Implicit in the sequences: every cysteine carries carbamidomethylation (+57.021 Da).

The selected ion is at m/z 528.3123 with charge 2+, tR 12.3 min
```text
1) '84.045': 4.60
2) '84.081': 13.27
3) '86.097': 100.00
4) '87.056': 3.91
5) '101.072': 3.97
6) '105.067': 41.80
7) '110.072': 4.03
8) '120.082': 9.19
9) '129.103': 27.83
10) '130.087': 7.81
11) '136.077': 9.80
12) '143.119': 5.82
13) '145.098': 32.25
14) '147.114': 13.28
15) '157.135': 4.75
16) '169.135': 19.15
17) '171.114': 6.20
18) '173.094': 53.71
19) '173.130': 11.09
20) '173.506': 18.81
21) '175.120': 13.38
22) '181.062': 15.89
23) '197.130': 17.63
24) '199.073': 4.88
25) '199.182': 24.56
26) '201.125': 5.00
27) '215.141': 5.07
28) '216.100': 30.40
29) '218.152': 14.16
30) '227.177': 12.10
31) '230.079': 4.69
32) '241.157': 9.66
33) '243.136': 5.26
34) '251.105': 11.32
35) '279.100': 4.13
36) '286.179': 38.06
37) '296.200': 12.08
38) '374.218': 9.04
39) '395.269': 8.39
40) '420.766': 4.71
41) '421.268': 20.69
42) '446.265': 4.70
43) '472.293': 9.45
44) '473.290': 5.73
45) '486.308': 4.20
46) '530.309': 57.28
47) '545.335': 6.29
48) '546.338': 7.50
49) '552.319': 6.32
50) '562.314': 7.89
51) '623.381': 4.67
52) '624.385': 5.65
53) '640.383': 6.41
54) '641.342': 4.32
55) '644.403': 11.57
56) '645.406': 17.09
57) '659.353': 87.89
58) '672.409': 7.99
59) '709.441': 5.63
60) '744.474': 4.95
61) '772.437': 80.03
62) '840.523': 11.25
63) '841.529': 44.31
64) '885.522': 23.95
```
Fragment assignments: 147.114 y1 +K, 218.152 y2 +A, 446.265 y4 +ID, 545.335 y5 +V, 644.403 y6 +V, 840.523 y8 +PV, 420.766 y8++, 216.100 b2 +SQ, 129.103 y1-H2O, 130.087 y1-NH3, 201.125 y2-NH3, 199.073 b2-NH3, 84.045 imm(Q-NH3), 84.081 imm(K-NH3), 86.097 imm(L/I), 101.072 imm(Q)
Top hit: SQPVVVIDAK
Confidence: 0.99
Modifications: none; Chemical formula: C47H82N12O15; Mass error: +7.4 ppm; Intensity explained: 24%; Bond coverage: 6 of 9; Species: Saccharomyces cerevisiae; Neutral mass: 1054.610 Da; Residues the ladder does not order: S1-Q2, P3-V4, I7-D8

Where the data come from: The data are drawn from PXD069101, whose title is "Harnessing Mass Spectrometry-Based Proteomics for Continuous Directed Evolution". The sample comes from Saccharomyces cerevisiae. Sample details: method: nano C18 LC, Orbitrap Fusion DDA, label-free. Digestion enzyme: trypsin. Fragmentation | HCD.